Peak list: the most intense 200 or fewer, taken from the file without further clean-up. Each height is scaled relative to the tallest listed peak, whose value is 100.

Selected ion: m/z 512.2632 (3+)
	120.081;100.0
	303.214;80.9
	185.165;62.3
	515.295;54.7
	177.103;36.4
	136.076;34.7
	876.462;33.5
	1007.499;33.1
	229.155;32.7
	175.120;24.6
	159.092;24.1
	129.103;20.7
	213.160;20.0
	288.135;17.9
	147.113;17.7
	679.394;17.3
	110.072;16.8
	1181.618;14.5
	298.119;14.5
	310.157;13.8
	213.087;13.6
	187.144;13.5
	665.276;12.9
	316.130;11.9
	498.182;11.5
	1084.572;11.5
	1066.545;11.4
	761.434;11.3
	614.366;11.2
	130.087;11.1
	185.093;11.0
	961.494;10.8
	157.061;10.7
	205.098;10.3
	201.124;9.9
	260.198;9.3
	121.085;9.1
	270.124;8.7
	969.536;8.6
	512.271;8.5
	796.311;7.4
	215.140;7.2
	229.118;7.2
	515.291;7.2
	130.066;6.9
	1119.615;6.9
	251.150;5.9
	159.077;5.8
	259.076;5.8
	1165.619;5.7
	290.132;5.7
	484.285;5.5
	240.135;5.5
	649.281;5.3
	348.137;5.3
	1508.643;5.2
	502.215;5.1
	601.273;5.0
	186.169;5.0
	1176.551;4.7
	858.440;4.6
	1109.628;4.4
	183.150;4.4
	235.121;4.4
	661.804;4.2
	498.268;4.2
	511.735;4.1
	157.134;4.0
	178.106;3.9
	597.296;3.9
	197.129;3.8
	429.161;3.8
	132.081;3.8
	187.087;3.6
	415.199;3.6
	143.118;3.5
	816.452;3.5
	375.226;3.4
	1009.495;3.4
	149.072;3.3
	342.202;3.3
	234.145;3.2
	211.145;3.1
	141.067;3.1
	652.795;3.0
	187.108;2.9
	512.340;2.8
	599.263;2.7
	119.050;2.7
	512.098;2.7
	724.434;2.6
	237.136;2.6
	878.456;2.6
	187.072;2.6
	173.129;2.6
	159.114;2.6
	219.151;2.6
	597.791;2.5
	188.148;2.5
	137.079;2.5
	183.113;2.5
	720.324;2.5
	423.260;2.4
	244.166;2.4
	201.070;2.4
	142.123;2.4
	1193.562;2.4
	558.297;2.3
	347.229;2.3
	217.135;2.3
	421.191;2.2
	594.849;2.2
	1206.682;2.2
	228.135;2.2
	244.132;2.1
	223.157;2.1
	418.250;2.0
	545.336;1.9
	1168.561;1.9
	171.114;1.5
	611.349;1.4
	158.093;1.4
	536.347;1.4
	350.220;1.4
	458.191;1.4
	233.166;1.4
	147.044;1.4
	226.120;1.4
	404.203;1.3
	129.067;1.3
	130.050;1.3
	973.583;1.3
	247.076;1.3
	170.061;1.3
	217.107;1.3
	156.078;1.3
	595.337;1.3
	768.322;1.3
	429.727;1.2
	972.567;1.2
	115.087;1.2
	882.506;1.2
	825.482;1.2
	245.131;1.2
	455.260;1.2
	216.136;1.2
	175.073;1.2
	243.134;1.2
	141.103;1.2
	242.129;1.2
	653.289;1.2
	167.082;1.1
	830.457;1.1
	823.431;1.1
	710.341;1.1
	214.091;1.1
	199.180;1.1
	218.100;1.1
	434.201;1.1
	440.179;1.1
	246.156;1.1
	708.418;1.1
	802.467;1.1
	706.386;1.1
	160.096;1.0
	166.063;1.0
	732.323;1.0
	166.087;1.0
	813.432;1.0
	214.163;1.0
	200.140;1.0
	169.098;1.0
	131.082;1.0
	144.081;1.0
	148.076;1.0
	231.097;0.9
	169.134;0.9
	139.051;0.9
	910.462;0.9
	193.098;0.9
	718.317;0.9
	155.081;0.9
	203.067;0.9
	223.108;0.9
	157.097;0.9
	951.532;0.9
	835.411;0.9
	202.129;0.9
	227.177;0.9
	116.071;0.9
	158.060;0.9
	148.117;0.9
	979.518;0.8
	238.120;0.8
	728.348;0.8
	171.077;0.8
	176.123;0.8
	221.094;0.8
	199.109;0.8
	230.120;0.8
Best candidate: IVEWMS[Formyl]FVPDKR [good]
Elemental formula: C71H107N17O19S
Monoisotopic mass: 1533.7650 Da
Mass error: +1.8 ppm
Bond coverage: 9 of 11
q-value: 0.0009
Protein: Biotin carboxylase (SMACR_09567, A0A8S8ZG96)
Location: 1826-1837
Species: Sordaria macrospora
Order not fixed by the main ion series: I1-V2, P9-D10
Matched peaks: {"175.12": "y1+ +R", "303.21": "y2+ +K", "515.30": "y4+ +PD", "614.37": "y5+ +V", "761.43": "y6+ +F", "876.46": "y7+ +S[Formyl]", "1007.50": "y8+ +M", "597.30": "y9++ +W", "213.16": "b2+ +IV", "342.20": "b3+ +E", "158.09": "y1-NH3+", "498.27": "y4-NH3+", "858.44": "y7-H2O+", "429.73": "y7-H2O++", "1176.55": "y9-NH3+", "185.17": "a2+", "169.13": "VP-CO internal", "185.09": "PD-CO internal", "197.13": "VP internal", "201.12": "VE-CO internal", "213.09": "PD internal", "216.14": "DK-CO internal", "229.12": "VE internal", "244.13": "DK internal", "247.08": "MS[Formyl] internal", "288.14": "EW-CO internal", "298.12": "EW-H2O internal", "316.13": "EW internal", "415.20": "VEW internal", "120.08": "imm(F)", "159.09": "imm(W)", "121.09": "imm(F) isotope", "160.10": "imm(W) isotope", "176.12": "y1+ isotope", "186.17": "a2+ isotope", "202.13": "VE-CO internal isotope", "214.09": "PD internal isotope", "214.16": "b2+ isotope", "230.12": "VE internal isotope"}

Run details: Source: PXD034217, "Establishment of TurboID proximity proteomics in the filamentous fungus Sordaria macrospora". The sample derives from Sordaria macrospora. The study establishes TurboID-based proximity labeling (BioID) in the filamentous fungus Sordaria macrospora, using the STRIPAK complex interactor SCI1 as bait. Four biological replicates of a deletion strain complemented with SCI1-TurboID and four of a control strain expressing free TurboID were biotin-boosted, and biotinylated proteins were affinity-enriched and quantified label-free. Experimental condition: material: mycelium; medium: Sordaria Westergaard's medium with 50 nM biotin and 40 mg/L arginine; time: 4 days growth; treatment: biotin boost 10 µM, 30 min; extract: biotin affinity purification (Strep-Tactin). Proteolytic enzyme: trypsin. Data were collected on Q Exactive HF. Fragment peaks have been charge-reduced to 1+ wherever their charge could be determined.